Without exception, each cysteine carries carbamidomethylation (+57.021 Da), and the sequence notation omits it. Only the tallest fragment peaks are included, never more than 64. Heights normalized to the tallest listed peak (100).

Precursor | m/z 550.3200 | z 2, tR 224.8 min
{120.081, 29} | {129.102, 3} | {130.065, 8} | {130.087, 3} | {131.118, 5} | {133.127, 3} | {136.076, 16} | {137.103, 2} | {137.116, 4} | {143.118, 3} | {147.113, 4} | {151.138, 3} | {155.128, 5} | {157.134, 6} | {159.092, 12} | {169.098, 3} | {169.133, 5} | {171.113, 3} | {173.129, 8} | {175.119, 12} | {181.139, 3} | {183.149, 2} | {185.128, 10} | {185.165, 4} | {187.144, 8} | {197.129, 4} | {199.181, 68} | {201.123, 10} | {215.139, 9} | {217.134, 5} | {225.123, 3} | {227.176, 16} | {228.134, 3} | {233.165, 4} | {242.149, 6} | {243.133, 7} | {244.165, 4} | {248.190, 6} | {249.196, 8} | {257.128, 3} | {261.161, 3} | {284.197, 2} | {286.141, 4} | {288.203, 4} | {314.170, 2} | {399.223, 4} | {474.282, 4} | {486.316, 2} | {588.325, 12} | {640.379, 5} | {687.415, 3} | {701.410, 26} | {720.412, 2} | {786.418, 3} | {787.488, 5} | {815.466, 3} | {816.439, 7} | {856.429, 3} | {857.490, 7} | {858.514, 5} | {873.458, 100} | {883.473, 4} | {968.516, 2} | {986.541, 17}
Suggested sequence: LLGDINWIR
How sure: 0.99
Could also be: none
Modifications: none; Theoretical neutral mass: 1098.6186 Da; Measured neutral mass: 1098.625 Da
What each peak is: 873.458 y7, 199.181 a2, 701.410 y5, 986.541 y8, 227.176 b2, 175.119 y1, 159.092 W immonium, 588.325 y4, 816.439 y6, 288.203 y2, 286.141 int(LGD), 474.282 y3, 399.223 b4, 228.134 int(IN), 171.113 int(LG), 143.118 int(LG-CO), 856.429 y7-NH3, 284.197 b3

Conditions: Sample source (organism): Homo sapiens. Sample conditions: material: cells. Cleaved with trypsin. MS/MS fragmentation: HCD.